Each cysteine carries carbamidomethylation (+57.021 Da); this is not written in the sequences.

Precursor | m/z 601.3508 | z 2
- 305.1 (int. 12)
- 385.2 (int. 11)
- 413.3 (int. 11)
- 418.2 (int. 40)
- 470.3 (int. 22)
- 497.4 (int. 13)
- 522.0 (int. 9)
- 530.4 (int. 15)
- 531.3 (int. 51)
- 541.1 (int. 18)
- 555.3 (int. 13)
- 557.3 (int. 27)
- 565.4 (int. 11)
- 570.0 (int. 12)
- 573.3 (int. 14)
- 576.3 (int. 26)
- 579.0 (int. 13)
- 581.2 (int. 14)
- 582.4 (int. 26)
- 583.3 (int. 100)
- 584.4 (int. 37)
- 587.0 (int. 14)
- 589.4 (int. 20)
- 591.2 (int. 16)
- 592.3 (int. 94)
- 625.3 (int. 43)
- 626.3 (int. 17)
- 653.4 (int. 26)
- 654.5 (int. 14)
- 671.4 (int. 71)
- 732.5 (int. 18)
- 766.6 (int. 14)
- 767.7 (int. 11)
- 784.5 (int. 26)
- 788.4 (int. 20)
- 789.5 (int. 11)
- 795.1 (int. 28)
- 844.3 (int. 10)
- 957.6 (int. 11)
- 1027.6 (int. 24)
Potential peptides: {"(+27.99)-LYLINSPVVR": "90%"}
PTMs: formylation on the N-terminus; Molecular formula: C56H92N14O15; Calculated mass: 1200.6867 Da; Precursor error: +0.3 ppm; Explained intensity: 43%; Backbone bonds with an ion: 6 of 9; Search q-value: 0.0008; Protein match: Isoleucine--tRNA ligase, cytoplasmic (IARS1, P41252); Position in protein: 625-634; Species: Homo sapiens; Observed mass: 1200.687 Da; Order not shown by the fragments: L1-Y2, P7-V9
Identified fragments: 470.3 (y4), 557.3 (y5), 671.4 (y6), 784.5 (y7), 305.1 (b2), 418.2 (b3), 531.3 (b4), 732.5 (b6), 1027.6 (b9), 653.4 (y6-H2O), 592.3 (p-H2O 2+), 654.5 (y6-H2O isotope)

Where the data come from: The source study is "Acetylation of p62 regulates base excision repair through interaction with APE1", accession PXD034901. The sample was obtained from Homo sapiens. Sample conditions: material: cells; genotype: Flag-p62 K264Q (acetylation-mimic) expression; treatment: pull-down bait Flag-p62-K264Q; extract: Flag-M2 affinity purification. Digestion: trypsin. Recorded with CID fragmentation (instrument: LTQ Orbitrap Elite). Fragment tolerance: 0.5 m/z.